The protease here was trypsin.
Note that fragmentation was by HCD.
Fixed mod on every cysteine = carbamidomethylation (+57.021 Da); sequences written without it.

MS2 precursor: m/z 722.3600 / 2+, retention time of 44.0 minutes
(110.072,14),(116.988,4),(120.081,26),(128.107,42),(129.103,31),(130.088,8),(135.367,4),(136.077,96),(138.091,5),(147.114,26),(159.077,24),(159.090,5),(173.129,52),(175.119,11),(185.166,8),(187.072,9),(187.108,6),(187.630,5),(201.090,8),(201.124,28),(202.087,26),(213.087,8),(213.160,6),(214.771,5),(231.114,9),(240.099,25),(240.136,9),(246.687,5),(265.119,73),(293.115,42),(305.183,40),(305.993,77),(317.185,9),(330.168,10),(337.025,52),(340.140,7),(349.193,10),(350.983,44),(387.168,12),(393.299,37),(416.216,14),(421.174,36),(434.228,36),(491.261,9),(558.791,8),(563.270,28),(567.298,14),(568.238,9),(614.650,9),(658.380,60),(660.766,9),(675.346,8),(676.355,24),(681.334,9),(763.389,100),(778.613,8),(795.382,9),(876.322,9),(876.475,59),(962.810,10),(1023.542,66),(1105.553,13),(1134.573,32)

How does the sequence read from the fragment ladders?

Converting the precursor at m/z 722.3600 (2+) to neutral mass gives 1442.705 Da.

The y series is read from the C-terminus and starts from water plus a proton (19.018):
y1 147.114: +128.096 = K
y3 305.183: +158.069 = maybe A + S, or G + T; order not shown
y4 434.228: +129.045 = E
y5 563.270: +129.042 = E
y6 676.355: +113.085 = L/I
y7 763.389: +87.034 = S
y8 876.475: +113.086 = L/I
y9 1023.542: +147.067 = F
How far from the last y ion to MH+? 420.17 = an unresolved gap

b series, N-terminal end first, starting from the mass of a proton (1.007):
b2 293.115: +292.108 = maybe E + Y; order not shown
b3 421.174: +128.059 = Q
b4 568.238: +147.064 = F
b5 681.334: +113.096 = L/I

The steps fix [gap 292.108]QFLSLEE[gap 158.069]K, where a mass stands for residues that they leave open. L = Leu or Ile.

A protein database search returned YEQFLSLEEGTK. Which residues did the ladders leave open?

The gap of 292.108 is YE, calculated 292.106.
The gap of 158.069 is GT, calculated 158.069.
Peptide mass: 1442.693 Da (calculated).

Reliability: 99%
Explained peaks: 120.08 (imm. F); 129.10 (y(1)-H2O); 130.09 (y(1)-NH3); 136.08 (imm. Y); 147.11 (y(1)); 159.08 (internal GT); 173.13 (internal LS-CO); 187.07 (internal EG); 201.12 (internal LS); 265.12 (a(2)); 293.12 (b(2)); 305.18 (y(3)); 330.17 (y(6)-NH3++); 416.22 (y(4)-H2O); 421.17 (b(3)); 434.23 (y(4)); 563.27 (y(5)); 567.30 (y(10)-H2O++); 568.24 (b(4)); 676.36 (y(6)); 681.33 (b(5)); 763.39 (y(7)); 876.48 (y(8)); 1023.54 (y(9)); 1134.57 (y(10)-NH3)